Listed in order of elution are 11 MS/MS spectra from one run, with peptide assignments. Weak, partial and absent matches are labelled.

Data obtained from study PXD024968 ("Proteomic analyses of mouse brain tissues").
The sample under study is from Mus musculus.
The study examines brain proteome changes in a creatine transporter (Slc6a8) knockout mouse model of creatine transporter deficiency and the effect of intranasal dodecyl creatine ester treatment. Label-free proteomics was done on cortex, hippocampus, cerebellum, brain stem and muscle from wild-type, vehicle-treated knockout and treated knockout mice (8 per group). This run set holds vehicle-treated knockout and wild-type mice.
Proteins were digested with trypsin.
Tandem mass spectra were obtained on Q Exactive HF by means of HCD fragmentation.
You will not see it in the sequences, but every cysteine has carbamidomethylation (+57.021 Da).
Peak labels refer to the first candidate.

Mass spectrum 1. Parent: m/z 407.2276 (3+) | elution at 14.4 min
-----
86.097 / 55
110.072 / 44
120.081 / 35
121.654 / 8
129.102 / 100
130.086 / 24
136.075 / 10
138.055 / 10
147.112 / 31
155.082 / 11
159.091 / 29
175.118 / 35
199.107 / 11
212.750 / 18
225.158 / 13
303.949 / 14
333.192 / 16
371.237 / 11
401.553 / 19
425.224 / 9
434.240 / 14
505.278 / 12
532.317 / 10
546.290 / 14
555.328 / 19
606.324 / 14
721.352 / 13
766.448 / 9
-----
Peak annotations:
- y_1-H2O, 129.102
- immonium L/I, 86.097
- y_1, 147.112
- immonium W, 159.091
- y_1-NH3, 130.086
- precursor-NH3^3, 401.553
- y_2, 333.192
- y_5, 606.324
- y_9^2, 546.290
- y_3, 434.240
- y_6, 721.352
- b_2-NH3, 225.158
- y_4, 505.278
- y_7^2, 425.224
Possible peptides:
- KLEKDTATWK (prob. 0.99)

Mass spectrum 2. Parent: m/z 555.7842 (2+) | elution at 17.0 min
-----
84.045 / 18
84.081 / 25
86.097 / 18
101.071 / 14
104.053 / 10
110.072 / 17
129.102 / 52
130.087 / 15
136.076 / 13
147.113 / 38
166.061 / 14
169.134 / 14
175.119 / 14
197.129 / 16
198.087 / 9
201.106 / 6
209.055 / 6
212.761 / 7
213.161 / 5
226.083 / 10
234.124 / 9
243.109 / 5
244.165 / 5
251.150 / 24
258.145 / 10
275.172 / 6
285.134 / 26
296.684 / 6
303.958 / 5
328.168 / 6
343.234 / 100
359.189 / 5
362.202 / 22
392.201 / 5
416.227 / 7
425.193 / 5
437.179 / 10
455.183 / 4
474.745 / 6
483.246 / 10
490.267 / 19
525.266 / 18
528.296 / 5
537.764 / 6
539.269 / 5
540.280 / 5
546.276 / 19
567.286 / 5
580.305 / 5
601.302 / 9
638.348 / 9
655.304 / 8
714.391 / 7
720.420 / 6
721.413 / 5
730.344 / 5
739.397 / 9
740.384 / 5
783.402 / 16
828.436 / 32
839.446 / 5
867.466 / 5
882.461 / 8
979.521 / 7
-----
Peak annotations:
- immonium K-NH3, 84.081
- y_8^2, 490.267
- y_6, 783.402
- y_1, 175.119
- immonium Y, 136.076
- immonium M, 104.053
- y_7, 882.461
- y_5, 655.304
- y_8, 979.521
- b_3, 328.168
- a_2, 201.106
- y_4, 540.280
- y_6^2, 392.201
Possible peptides:
- MPVKDTTYR (prob. 0.90)
Probable co-eluting peptide: QNQTLYSQK (2+, m/z 555.28): y_1 147.113, b_2 243.109, y_2 275.172, y_3 362.202, y_4 525.266, y_5 638.348, y_6 739.397

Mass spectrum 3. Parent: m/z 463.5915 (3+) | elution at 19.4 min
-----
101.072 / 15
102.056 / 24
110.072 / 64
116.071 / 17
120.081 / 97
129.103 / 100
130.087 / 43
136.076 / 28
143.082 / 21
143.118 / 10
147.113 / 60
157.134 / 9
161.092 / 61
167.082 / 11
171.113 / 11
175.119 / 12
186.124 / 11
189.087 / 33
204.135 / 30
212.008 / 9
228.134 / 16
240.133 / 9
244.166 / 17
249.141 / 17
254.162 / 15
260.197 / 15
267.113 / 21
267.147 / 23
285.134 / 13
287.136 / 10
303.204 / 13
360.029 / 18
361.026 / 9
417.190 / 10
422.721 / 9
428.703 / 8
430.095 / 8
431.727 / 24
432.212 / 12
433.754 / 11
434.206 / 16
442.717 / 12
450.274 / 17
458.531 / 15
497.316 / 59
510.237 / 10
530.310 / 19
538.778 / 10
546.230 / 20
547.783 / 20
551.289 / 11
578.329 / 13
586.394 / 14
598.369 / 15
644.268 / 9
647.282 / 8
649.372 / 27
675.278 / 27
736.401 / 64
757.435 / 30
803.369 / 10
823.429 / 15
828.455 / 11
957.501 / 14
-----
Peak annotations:
- y_1-H2O, 129.103
- y_1, 147.113
- y_1-NH3, 130.087
- b_5, 675.278
- immonium E, 102.056
- b_4, 546.230
- y_4^2, 244.166
- y_2, 260.197
- immonium Q, 101.072
- y_5, 586.394
- b_7-H2O^2, 442.717
- b_3, 417.190
- b_6, 803.369
- a_5, 647.282
Possible peptides:
- RMEEEKVQVIK (prob. 0.99)
Probable co-eluting peptide: TSSAQFVGK (2+, m/z 462.74): b_2 189.087, y_2 204.135, y_3 303.204, y_4 450.274, y_5 578.329, y_6 649.372, y_7 736.401, y_8 823.429

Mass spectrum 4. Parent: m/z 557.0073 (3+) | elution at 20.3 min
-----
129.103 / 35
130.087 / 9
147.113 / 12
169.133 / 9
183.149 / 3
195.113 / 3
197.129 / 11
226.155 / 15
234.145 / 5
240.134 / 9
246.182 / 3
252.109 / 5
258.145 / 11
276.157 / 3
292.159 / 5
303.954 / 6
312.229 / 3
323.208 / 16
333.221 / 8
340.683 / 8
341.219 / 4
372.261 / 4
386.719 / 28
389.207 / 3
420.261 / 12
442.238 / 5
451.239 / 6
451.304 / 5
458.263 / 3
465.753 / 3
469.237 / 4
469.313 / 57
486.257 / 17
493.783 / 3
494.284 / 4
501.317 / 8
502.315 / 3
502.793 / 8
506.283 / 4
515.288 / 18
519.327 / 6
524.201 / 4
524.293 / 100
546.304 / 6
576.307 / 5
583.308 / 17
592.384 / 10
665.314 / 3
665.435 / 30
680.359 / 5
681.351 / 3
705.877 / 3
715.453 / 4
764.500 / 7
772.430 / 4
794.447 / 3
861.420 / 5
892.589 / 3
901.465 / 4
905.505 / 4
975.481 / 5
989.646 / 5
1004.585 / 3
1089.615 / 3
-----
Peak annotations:
- y_1-H2O, 129.103
- y_6, 665.435
- b_2, 226.155
- y_1, 147.113
- y_1-NH3, 130.087
- y_6^2, 333.221
- b_6^2, 340.683
- b_9^2, 502.793
- y_7, 764.500
- internal PPVPK, 519.327
- y_9, 989.646
- b_6, 680.359
- b_8, 905.505
- b_9-NH3^2, 494.284
- y_3, 372.261
- b_9, 1004.585
- b_9-H2O^2, 493.783
Possible peptides:
- KPVPEEKPVPPVPKK (prob. 0.45)
- KPVPEEKPPVPVPKK (prob. 0.25)
- KPVPEEKPPVVPPKK (prob. 0.05)
- anything else (prob. 0.25)
Two adjacent residues could be the other way round.

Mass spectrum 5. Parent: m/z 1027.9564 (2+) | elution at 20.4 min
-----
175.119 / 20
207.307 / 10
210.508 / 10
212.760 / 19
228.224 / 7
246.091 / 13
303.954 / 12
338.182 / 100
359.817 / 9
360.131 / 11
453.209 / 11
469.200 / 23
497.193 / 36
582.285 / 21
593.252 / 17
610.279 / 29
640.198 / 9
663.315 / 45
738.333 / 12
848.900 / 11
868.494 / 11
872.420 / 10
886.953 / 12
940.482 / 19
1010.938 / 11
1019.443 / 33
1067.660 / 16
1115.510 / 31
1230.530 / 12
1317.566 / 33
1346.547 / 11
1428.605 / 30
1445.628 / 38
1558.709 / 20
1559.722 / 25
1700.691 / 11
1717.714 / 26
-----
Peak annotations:
- y_2, 338.182
- y_11, 1445.628
- b_4, 497.193
- precursor-NH3^2, 1019.443
- y_10, 1317.566
- y_8, 1115.510
- y_11-NH3, 1428.605
- b_5, 610.279
- b_14, 1717.714
- y_12 M+1, 1559.722
- a_4, 469.200
- a_5, 582.285
- y_12, 1558.709
- y_1, 175.119
- b_5-NH3, 593.252
- b_2, 246.091
- y_9, 1230.530
- b_6, 738.333
- b_14-NH3, 1700.691
- y_3, 453.209
- b_11, 1346.547
- b_3, 360.131
- y_6, 872.420
Possible peptides:
- NMNHIQSDNEYKQDYR (prob. 0.99)

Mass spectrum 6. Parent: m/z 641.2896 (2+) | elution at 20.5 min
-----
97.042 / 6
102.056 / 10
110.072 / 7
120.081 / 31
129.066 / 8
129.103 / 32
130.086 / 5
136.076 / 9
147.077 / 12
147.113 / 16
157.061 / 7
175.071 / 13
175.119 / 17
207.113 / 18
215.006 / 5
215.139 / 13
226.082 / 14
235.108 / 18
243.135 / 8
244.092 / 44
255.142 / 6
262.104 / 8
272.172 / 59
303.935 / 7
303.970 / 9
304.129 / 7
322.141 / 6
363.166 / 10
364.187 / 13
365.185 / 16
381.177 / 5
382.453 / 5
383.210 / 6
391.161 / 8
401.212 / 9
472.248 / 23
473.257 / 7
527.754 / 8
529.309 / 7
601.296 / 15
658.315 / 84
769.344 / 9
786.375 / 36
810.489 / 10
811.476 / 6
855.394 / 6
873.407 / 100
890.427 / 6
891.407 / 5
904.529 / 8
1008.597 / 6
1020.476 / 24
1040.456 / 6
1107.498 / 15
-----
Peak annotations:
- y_8, 873.407
- y_6, 658.315
- y_2, 272.172
- b_3-H2O, 244.092
- y_7, 786.375
- immonium F, 120.081
- y_9, 1020.476
- y_4, 472.248
- internal SF-CO, 207.113
- internal SF, 235.108
- y_1, 175.119
- y_10, 1107.498
- y_5, 601.296
- b_2, 175.071
- a_2, 147.077
- internal FSQ, 363.166
- immonium E, 102.056
- y_7-NH3, 769.344
- y_3, 401.212
- b_3, 262.104
- b_4-H2O, 391.161
- internal SSF-H2O, 304.129
- b_2-H2O, 157.061
- y_2-NH3, 255.142
- y_8-H2O, 855.394
- internal SSF, 322.141
Possible peptides:
- SSSFSQGEAEPR (prob. 0.99)

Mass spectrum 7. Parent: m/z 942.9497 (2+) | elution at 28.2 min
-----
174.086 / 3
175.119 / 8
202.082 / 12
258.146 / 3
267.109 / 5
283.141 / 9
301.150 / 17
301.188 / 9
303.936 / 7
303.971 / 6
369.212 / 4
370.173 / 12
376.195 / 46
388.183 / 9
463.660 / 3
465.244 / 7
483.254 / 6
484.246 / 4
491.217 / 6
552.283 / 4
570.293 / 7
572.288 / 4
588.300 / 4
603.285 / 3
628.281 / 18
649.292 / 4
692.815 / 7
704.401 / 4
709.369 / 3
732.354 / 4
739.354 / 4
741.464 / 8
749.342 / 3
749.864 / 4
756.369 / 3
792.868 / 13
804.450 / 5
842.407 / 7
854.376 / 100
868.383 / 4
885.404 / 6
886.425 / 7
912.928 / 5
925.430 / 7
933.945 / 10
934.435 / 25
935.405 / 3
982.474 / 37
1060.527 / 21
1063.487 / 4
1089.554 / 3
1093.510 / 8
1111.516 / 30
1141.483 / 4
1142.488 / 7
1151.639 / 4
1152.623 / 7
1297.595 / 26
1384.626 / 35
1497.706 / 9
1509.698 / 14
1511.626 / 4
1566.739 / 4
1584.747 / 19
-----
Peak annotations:
- y_8, 854.376
- y_4, 376.195
- y_9, 982.474
- y_12, 1384.626
- y_10, 1111.516
- y_11, 1297.595
- precursor-NH3^2, 934.435
- y_14, 1584.747
- y_6, 628.281
- b_3, 301.150
- b_13, 1509.698
- y_14^2, 792.868
- b_4-H2O, 370.173
- b_2, 202.082
- precursor-H2O^2, 933.945
- y_13, 1497.706
- b_3-H2O, 283.141
- b_4, 388.183
- y_10-H2O, 1093.510
- y_1, 175.119
- y_12^2, 692.815
- y_15^2, 842.407
- b_6-H2O, 570.293
- b_5-H2O, 483.254
- y_5, 491.217
- b_8-H2O, 885.404
- internal EH, 267.109
- b_14, 1566.739
- b_6, 588.300
- b_5-NH3, 484.246
- a_2, 174.086
- internal EK, 258.146
- b_7-H2O, 756.369
Possible peptides:
- NSVSLSWEKPEHDGGSR (prob. 0.99)

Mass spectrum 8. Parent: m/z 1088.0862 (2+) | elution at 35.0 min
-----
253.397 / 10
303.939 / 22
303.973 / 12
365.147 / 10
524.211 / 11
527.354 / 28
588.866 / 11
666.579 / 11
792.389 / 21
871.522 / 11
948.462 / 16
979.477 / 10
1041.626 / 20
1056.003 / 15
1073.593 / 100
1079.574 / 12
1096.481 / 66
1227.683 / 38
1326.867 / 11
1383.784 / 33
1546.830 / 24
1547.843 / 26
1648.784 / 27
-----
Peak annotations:
- y_12, 1227.683
- y_14, 1383.784
- y_5, 527.354
- y_15 M+1, 1547.843
- y_15, 1546.830
- b_7, 792.389
- y_10, 1041.626
- b_9, 948.462
- precursor-NH3^2, 1079.574
- y_8, 871.522
Possible peptides:
- VSAENKYGVGEGLKSEPIVAK (prob. 0.90)

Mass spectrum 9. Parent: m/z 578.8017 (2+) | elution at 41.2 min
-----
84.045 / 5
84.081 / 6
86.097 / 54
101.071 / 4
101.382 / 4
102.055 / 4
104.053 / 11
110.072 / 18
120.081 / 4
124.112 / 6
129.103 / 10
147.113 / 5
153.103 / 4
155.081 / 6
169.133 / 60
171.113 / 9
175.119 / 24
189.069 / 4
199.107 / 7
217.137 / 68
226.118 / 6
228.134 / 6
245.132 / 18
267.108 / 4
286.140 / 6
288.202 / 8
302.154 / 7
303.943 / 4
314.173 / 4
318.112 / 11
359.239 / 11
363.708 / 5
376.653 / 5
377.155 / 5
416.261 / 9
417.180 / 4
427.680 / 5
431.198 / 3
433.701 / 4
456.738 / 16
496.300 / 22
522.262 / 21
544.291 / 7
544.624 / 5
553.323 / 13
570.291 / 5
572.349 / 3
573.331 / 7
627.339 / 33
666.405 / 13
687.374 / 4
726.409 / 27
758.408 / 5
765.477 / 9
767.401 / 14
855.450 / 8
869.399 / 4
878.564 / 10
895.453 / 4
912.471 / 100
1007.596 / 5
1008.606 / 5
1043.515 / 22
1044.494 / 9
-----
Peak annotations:
- y_8, 912.471
- a_2, 217.137
- immonium L/I, 86.097
- y_5, 627.339
- y_6, 726.409
- y_1, 175.119
- y_9, 1043.515
- y_4, 496.300
- y_9^2, 522.262
- b_2, 245.132
- immonium H, 110.072
- y_8^2, 456.738
- internal MGE, 318.112
- immonium M, 104.053
- y_3, 359.239
- y_7, 855.450
- y_2, 288.202
- b_3, 302.154
- internal GEV, 286.140
- immonium E-H2O, 84.045
- precursor-NH3^2, 570.291
- y_6^2, 363.708
- internal MG, 189.069
- y_8-NH3, 895.453
- immonium E, 102.055
- y_5^2, 314.173
- b_8, 869.399
- internal MGEV, 417.180
- b_4, 431.198
Possible peptides:
- IMGEVMHALR (prob. 0.99)
Probable co-eluting peptide: TPGAMEHELVLHQLR (3+, m/z 577.64): b_2 199.107, y_3 416.261, y_4 553.323, y_5 666.405, y_6 765.477, y_8 1007.596

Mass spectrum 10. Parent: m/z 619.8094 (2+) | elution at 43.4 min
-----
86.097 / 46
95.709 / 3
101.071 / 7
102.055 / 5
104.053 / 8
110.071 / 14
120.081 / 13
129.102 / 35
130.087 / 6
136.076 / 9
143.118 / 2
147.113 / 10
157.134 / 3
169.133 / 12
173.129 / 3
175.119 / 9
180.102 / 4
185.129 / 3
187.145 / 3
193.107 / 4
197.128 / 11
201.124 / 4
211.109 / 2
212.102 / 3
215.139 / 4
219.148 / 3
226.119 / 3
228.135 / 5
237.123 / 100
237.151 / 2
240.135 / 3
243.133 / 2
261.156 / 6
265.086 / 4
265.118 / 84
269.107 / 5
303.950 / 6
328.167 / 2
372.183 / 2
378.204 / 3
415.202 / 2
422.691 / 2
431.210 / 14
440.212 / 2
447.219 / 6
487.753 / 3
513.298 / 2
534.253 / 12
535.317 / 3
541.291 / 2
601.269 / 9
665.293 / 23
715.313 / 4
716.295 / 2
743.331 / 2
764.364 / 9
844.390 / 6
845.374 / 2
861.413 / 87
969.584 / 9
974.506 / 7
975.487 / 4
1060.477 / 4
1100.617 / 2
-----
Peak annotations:
- a_2, 237.123
- y_8, 861.413
- b_2, 265.118
- immonium L/I, 86.097
- y_1-H2O, 129.102
- y_6, 665.293
- y_8^2, 431.210
- y_5, 534.253
- internal PV-CO, 169.133
- internal PV, 197.128
- y_1, 147.113
- immonium Y, 136.076
- internal PVMSGE, 601.269
- y_7, 764.364
- immonium M, 104.053
- y_9, 974.506
- y_1-NH3, 130.087
- y_4, 447.219
- y_2, 261.156
- y_8-NH3, 844.390
- immonium E, 102.055
- b_3, 378.204
- y_9^2, 487.753
- internal PVM, 328.167
- internal PVMS, 415.202
Possible peptides:
- TYIPVMSGENK (prob. 0.99)

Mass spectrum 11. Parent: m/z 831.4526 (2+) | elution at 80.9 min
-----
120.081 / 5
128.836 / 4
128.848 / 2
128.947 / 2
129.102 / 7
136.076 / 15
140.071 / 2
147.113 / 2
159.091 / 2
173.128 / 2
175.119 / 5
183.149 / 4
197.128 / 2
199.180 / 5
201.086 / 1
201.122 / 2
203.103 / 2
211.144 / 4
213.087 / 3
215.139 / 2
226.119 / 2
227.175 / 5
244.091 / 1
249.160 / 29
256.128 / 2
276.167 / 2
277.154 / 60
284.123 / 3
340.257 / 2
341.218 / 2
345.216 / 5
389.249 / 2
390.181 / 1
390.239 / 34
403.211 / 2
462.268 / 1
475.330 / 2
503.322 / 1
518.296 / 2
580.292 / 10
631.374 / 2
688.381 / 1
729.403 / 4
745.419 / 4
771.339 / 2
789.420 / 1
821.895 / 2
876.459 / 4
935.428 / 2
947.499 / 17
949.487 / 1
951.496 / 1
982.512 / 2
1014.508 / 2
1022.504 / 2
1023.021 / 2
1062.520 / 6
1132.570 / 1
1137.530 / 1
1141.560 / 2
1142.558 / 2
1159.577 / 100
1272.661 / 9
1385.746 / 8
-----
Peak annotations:
- y_10, 1159.577
- b_2, 277.154
- b_3, 390.239
- a_2, 249.160
- y_8, 947.499
- immonium Y, 136.076
- y_10^2, 580.292
- y_11, 1272.661
- y_12, 1385.746
- y_9, 1062.520
- internal IL-CO, 199.180
- internal IL, 227.175
- y_1, 175.119
- y_6, 745.419
- y_7, 876.459
- internal LP, 211.144
- internal LP-CO, 183.149
- internal PDA, 284.123
- internal PD, 213.087
- internal LT-H2O, 197.128
- y_10-NH3, 1142.558
- y_4, 518.296
- y_3, 389.249
- y_5, 631.374
- y_2, 276.167
- y_10-H2O, 1141.560
- a_4, 475.330
- internal ILL, 340.257
- internal LT, 215.139
- b_4, 503.322
Possible peptides:
- YILLPDAMNIELTR (prob. 0.99)